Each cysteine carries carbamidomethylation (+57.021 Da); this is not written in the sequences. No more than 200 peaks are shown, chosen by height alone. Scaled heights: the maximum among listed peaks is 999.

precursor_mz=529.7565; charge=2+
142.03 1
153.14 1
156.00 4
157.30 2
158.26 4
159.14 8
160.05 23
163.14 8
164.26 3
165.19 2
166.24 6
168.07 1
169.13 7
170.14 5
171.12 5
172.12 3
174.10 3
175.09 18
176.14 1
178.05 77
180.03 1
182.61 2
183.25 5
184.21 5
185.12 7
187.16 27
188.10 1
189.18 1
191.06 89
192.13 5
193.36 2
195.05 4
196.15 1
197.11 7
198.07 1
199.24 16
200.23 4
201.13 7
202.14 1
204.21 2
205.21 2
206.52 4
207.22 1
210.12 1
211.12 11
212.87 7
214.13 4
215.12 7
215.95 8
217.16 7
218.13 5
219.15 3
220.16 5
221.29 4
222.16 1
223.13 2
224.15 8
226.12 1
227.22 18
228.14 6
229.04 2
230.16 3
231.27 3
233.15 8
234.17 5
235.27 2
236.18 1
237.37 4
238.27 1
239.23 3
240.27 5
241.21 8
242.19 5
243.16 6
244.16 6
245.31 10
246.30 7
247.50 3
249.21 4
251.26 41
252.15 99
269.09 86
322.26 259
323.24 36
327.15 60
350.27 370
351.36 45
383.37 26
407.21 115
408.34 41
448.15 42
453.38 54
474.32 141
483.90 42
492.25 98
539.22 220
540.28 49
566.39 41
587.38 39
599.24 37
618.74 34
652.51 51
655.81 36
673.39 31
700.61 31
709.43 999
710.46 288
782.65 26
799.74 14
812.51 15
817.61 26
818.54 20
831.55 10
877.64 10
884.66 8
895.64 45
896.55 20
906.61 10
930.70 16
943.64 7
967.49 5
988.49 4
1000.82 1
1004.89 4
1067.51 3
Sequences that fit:
#1 YWGLSNYR	near certain
Modifications: none; Calculated mass: 1057.4981 Da; Share of listed intensity explained: 62%; Measured neutral mass: 1057.498 Da
Interpreted peaks:
539.22  y4
652.51  y5
709.43  y6
895.64  y7
350.27  b2
407.21  b3
322.26  a2
492.25  a4
351.36  b2 13C
408.34  b3 13C
540.28  y4 13C
710.46  y6 13C
896.55  y7 13C

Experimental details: The digesting enzyme was trypsin. Tandem mass spectra were obtained on LTQ Orbitrap Velos. Fragment m/z values are accurate only to about 0.5.